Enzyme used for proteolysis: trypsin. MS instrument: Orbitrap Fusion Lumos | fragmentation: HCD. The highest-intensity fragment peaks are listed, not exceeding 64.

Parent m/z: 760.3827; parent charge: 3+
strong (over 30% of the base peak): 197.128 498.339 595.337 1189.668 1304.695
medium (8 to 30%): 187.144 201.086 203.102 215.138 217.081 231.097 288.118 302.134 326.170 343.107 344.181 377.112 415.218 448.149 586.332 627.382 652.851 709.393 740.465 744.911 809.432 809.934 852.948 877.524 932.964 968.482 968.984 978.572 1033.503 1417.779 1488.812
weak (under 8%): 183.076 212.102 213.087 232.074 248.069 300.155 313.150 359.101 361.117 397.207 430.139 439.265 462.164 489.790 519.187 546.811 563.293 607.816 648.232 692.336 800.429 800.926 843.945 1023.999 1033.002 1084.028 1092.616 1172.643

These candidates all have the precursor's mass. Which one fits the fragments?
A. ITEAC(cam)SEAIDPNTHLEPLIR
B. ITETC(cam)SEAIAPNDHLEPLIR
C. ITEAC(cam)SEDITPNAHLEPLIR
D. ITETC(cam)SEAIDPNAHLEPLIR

A fits best. Count the b and y ions that match: 25 for A, 9 for B, 15 for C and 9 for D.

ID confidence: confident, 99%
Marked peaks:
1189.668 y10
595.337 y10++
498.339 y4
1304.695 y11
197.128 b2-H2O
877.524 y7
740.465 y6
326.170 b3-H2O
187.144 a2
627.382 y5
744.911 y13++
852.948 y15++
215.138 b2
652.851 y11++
231.097 int TE
448.149 int EAC(cam)S
968.984 y17++ iso1
302.134 int TEA
932.964 y16++
978.572 y8
709.393 y12++
288.118 int SEA
968.482 y17++
1033.503 y18++ iso1
377.112 int C(cam)SE
809.934 y14++ iso1
586.332 y10-H2O++
344.181 b3
203.102 int TE-CO
809.432 y14++
1417.779 y12
201.086 int EA
1488.812 y13
343.107 int EAC(cam)-H2O
415.218 b4
217.081 int SE
692.336 int PNTHLE
439.265 y7++
248.069 int C(cam)S
359.101 int C(cam)SE-H2O
1092.616 y9
232.074 int AC(cam)
1033.002 y18++
361.117 int EAC(cam)
1172.643 y10-NH3
212.102 int PN
213.087 int DP
313.150 int PNT
489.790 y8++
800.926 y14-NH3++
546.811 y9++
462.164 int TEAC(cam)
563.293 int PNTHL
300.155 int AID
183.076 int EA-H2O
1023.999 y18-H2O++
397.207 b4-H2O
800.429 y14-H2O++
843.945 y15-H2O++